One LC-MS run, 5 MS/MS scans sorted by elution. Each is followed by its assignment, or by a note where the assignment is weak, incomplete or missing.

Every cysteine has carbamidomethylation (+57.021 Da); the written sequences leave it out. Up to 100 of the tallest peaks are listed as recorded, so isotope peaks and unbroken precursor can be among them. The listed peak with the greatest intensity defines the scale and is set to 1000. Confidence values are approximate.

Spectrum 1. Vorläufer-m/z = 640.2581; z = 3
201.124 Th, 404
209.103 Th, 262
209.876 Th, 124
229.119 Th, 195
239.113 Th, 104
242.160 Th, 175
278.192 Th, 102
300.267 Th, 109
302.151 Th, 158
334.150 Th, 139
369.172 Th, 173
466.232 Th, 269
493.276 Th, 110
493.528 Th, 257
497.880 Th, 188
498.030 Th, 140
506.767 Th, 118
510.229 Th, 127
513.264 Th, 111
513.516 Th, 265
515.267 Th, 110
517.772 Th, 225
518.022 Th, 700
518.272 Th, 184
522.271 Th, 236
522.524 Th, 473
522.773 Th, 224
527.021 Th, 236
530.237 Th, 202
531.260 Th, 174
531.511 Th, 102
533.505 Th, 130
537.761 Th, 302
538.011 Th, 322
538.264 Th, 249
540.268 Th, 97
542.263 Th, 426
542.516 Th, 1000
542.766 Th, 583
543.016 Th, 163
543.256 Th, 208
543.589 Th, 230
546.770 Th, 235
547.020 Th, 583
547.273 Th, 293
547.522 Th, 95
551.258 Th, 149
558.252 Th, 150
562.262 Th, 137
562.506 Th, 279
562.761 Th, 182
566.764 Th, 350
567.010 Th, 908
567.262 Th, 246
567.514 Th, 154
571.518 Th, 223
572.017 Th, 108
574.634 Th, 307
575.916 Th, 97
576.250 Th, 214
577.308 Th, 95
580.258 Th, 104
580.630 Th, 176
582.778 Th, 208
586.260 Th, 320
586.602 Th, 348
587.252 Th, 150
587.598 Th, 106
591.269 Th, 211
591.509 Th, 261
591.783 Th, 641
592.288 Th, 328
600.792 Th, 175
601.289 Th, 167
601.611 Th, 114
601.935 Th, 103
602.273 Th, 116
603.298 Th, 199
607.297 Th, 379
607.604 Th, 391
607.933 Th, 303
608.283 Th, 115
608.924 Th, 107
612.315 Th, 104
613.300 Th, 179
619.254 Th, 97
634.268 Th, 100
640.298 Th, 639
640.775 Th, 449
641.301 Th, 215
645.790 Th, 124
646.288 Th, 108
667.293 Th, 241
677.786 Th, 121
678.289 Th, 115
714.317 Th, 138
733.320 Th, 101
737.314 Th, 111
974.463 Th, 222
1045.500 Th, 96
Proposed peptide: unknown

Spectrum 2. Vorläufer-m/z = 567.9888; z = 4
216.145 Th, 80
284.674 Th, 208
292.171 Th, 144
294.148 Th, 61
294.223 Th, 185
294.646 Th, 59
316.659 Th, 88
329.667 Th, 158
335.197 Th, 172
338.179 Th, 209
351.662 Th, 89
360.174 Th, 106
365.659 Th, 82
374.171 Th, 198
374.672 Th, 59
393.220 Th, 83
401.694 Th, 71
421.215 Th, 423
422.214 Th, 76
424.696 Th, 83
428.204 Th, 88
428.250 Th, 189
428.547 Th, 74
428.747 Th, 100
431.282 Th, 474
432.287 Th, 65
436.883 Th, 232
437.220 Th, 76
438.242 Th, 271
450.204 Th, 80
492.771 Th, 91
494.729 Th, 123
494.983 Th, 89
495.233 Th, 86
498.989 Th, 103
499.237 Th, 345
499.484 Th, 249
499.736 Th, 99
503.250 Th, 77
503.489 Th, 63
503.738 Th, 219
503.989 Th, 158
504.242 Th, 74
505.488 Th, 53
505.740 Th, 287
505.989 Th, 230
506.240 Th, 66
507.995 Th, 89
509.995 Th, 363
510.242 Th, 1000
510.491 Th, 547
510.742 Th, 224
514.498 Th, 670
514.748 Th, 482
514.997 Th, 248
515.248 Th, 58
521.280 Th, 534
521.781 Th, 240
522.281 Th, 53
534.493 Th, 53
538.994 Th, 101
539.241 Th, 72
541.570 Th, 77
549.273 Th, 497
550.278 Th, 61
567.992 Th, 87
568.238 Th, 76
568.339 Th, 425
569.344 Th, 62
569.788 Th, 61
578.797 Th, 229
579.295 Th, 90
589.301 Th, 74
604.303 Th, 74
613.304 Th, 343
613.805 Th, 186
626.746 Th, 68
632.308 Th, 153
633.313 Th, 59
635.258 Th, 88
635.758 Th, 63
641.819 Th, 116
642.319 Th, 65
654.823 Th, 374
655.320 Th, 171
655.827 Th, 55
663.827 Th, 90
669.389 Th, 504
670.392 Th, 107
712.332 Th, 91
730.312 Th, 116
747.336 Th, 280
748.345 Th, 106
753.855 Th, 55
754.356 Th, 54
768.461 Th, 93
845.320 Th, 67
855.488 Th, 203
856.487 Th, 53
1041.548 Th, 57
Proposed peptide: R[+6.0201]EEQT[+79.9663]DTS[+79.9663]DGESVTHHIR[+6.0201]
Match confidence: 98%
Ion assignments: y3²⁺ 216.145, y4²⁺ 284.674, b2 292.171, y2 294.223, b5-H3PO4²⁺ 316.659, y5²⁺ 335.197, b6-H3PO4²⁺ 374.171, b6-H3PO4²⁺+i 374.672, a3 393.220, b3 421.215, b3+i 422.214, b7-H3PO4²⁺ 424.696, y7²⁺ 428.250, y3 431.282, y3+i 432.287, y8²⁺ 492.771, y9²⁺ 521.280, y9²⁺+i 521.781, y9²⁺+2i 522.281, b4 549.273, b4+i 550.278, precursor⁴⁺ 567.992, precursor⁴⁺+i 568.238, y10-H2O²⁺ 569.788, y10²⁺ 578.797, y10²⁺+i 579.295, y11-H3PO4²⁺ 613.304, y11-H3PO4²⁺+i 613.805, b5-H3PO4 632.308, b5-H3PO4+i 633.313, y12-H3PO4²⁺ 663.827, y5 669.389, y5+i 670.392, b6-H3PO4 747.336, b6-H3PO4+i 748.345, y6 768.461, b6 845.320, y7 855.488, y7+i 856.487, y9 1041.548

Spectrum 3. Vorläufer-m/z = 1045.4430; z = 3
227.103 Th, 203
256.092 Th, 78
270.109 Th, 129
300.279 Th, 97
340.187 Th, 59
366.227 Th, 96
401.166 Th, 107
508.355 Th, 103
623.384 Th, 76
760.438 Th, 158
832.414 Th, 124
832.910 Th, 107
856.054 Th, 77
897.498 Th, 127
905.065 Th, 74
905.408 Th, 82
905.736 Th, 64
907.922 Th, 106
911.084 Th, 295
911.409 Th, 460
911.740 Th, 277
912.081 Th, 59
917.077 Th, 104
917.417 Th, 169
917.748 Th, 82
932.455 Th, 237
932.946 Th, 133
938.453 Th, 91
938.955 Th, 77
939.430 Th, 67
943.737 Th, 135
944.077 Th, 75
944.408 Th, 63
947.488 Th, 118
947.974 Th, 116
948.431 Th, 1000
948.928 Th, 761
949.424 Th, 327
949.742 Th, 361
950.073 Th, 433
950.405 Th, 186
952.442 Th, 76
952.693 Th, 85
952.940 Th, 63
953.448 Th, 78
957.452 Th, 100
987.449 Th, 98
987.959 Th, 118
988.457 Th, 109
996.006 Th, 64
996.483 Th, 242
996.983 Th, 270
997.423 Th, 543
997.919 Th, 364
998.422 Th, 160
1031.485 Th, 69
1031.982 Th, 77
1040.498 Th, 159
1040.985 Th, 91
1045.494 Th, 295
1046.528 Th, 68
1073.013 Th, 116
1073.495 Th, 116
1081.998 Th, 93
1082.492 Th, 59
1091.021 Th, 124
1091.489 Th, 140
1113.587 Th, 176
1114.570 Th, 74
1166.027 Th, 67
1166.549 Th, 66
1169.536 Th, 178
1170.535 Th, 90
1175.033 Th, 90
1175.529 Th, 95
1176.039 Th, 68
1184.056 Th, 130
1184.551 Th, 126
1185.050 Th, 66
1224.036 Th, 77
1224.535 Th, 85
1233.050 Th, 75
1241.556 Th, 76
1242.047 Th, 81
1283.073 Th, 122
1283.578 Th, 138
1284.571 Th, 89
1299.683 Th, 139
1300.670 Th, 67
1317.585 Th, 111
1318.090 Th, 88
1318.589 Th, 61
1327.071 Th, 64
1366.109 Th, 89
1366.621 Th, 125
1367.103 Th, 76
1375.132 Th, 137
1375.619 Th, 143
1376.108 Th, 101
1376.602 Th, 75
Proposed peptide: GTEPSTDGETS[+79.9663]EAESNYSVSEHHDTILR[+6.0201]
Match confidence: 45%
Alternatives: GTEPST[+79.9663]DGETSEAESNYSVSEHHDTILR[+6.0201] (confidence 25%); GTEPSTDGET[+79.9663]SEAESNYSVSEHHDTILR[+6.0201] (confidence 15%); GTEPS[+79.9663]TDGETSEAESNYSVSEHHDTILR[+6.0201] (confidence 5%)
Ion assignments, taking the likeliest candidate: b3-H2O 270.109, internal-PSTD 401.166, y4 508.355, y5 623.384, y6 760.438, y14²⁺ 832.414, y14²⁺+i 832.910, y7 897.498, y16²⁺ 932.455, y25³⁺ 949.742, y25³⁺+i 950.073, y25³⁺+2i 950.405, y18-H3PO4²⁺ 1031.485, y18-H3PO4²⁺+i 1031.982, y19-H3PO4²⁺ 1081.998, y19-H3PO4²⁺+i 1082.492, y9 1113.587, y21-H3PO4²⁺ 1175.033, y21-H3PO4²⁺+i 1175.529, y21-H3PO4²⁺+2i 1176.039, y21²⁺ 1224.036, y21²⁺+i 1224.535, y23-H3PO4²⁺ 1283.073, y23-H3PO4²⁺+i 1283.578, y11 1299.683, y25-H3PO4²⁺ 1375.132

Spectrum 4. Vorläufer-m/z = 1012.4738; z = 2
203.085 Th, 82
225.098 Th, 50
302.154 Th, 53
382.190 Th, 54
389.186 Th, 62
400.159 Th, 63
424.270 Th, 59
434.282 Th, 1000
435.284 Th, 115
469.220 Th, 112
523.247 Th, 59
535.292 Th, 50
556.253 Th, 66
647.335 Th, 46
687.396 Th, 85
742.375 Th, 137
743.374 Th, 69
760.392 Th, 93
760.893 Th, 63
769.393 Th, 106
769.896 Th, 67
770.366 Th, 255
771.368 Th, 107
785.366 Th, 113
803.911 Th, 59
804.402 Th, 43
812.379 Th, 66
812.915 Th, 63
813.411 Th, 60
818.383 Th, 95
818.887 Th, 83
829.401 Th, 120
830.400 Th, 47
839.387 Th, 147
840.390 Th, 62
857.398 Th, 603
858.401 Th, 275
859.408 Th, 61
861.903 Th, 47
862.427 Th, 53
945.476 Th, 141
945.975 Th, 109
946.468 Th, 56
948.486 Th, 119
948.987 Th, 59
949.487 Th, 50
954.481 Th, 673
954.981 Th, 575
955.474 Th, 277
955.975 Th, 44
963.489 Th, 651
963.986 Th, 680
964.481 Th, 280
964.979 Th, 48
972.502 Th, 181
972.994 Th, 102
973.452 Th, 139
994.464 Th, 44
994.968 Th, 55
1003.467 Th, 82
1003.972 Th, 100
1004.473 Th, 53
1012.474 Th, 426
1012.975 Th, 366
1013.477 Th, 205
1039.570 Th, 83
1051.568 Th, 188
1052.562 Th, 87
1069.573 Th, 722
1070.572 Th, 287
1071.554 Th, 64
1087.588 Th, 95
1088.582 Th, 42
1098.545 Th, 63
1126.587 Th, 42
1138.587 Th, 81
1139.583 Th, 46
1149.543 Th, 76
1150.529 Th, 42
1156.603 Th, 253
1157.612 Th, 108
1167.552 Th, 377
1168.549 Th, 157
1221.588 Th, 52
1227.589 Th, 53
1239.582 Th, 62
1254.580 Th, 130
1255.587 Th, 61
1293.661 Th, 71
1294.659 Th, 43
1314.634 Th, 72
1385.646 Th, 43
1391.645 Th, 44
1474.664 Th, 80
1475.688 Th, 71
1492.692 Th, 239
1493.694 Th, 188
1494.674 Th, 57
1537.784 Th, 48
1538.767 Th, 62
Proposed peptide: AMVSPFHSPPSTPSS[+79.9663]PGVR[+6.0201]
Match confidence: 90%
Alternatives: AMVSPFHSPPSTPS[+79.9663]SPGVR[+6.0201] (confidence 5%)
Ion assignments, taking the likeliest candidate: b2 203.085, internal-HS 225.098, b3 302.154, internal-PFH 382.190, b4 389.186, y4 434.282, y4+i 435.284, internal-SPFH 469.220, y11-H3PO4²⁺ 535.292, y13-H3PO4²⁺ 647.335, y7-H3PO4 687.396, a7 742.375, a7+i 743.374, y15-H3PO4²⁺ 769.393, y15-H3PO4²⁺+i 769.896, b7 770.366, b7+i 771.368, y7 785.366, y16-H3PO4²⁺ 812.915, y16-H3PO4²⁺+i 813.411, y15²⁺ 818.383, y15²⁺+i 818.887, a8 829.401, a8+i 830.400, b8-H2O 839.387, b8-H2O+i 840.390, b8 857.398, b8+i 858.401, b8+2i 859.408, y16²⁺ 861.903, precursor-H3PO4²⁺ 963.489, precursor-H3PO4²⁺+i 963.986, precursor-H3PO4²⁺+2i 964.481, precursor-H3PO4²⁺+3i 964.979, y9 973.452, precursor-H2O²⁺ 1003.467, precursor-H2O²⁺+i 1003.972, precursor-H2O²⁺+2i 1004.473, precursor²⁺ 1012.474, precursor²⁺+i 1012.975, precursor²⁺+2i 1013.477, y11-H3PO4 1069.573, y11-H3PO4+i 1070.572, y11-H2O 1149.543, y11-NH3 1150.529, y12-H3PO4 1156.603, y12-H3PO4+i 1157.612, y11 1167.552, y11+i 1168.549, b12 1239.582, y12 1254.580, y12+i 1255.587, y13-H3PO4 1293.661, y13-H3PO4+i 1294.659, y13 1391.645, b15-H3PO4 1492.692, b15-H3PO4+i 1493.694, y15-H3PO4 1537.784

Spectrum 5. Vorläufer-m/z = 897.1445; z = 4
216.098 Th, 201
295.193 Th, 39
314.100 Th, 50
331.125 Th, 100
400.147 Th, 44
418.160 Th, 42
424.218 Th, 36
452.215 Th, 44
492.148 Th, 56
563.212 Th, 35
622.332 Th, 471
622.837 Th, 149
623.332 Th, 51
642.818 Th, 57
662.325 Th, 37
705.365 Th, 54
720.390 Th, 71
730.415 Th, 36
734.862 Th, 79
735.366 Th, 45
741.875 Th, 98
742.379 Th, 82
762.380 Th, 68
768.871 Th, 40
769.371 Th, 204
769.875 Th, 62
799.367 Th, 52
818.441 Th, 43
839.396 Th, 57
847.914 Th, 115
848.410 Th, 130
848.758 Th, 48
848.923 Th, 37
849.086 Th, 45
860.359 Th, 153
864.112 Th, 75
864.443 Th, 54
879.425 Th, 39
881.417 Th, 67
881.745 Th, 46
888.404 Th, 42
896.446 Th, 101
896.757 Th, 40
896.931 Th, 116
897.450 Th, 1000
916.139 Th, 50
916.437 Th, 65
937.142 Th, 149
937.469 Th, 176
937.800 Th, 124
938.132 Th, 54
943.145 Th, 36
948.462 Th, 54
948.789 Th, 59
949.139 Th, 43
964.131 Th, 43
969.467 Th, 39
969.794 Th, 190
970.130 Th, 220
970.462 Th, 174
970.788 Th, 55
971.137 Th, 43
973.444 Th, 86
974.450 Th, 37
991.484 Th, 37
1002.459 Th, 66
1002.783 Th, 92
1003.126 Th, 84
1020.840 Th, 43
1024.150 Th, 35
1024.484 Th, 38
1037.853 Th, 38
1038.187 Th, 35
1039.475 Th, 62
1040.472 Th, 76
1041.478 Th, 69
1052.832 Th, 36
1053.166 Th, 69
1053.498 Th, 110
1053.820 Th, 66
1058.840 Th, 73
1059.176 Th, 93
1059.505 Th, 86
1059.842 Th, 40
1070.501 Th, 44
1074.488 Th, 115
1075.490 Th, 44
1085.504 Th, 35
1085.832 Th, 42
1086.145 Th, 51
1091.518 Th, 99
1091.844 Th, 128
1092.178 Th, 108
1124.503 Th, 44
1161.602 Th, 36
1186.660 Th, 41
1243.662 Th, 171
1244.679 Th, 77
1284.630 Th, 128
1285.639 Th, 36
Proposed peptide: SQDSYPVS[+79.9663]PR[+6.0201]PFSSPSMS[+79.9663]PSHGM[+15.9949]NIHNLASGK[+4.0251]
Match confidence: 35%
Alternatives: SQDSYPVS[+79.9663]PR[+6.0201]PFSS[+79.9663]PSMSPSHGM[+15.9949]NIHNLASGK[+4.0251] (confidence 20%); SQDSYPVSPR[+6.0201]PFSS[+79.9663]PSMS[+79.9663]PSHGM[+15.9949]NIHNLASGK[+4.0251] (confidence 10%); SQDSYPVS[+79.9663]PR[+6.0201]PFSSPS[+79.9663]MSPSHGM[+15.9949]NIHNLASGK[+4.0251] (confidence 5%)
Ion assignments, taking the likeliest candidate: b2 216.098, y3 295.193, b3-NH3 314.100, b3 331.125, b4-H2O 400.147, b4 418.160, b5-H2O 563.212, y7 730.415, y14²⁺ 741.875, y14²⁺+i 742.379, y24³⁺ 881.417, y24³⁺+i 881.745, y27³⁺ 1002.459, y11 1161.602

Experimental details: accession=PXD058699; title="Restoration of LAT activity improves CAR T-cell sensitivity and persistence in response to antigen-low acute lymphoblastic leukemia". The sample was sourced from Homo sapiens. Sample conditions: strain: Jurkat (CD22BBz CAR clone) co-incubated with NALM6; material: cells; time: 15 min co-incubation; extract: phosphopeptides (TiO2 and Fe-NTA enrichment); fraction: high pH fraction 5. The protease here was trypsin. Spectra were recorded on Q Exactive HF-X using HCD fragmentation.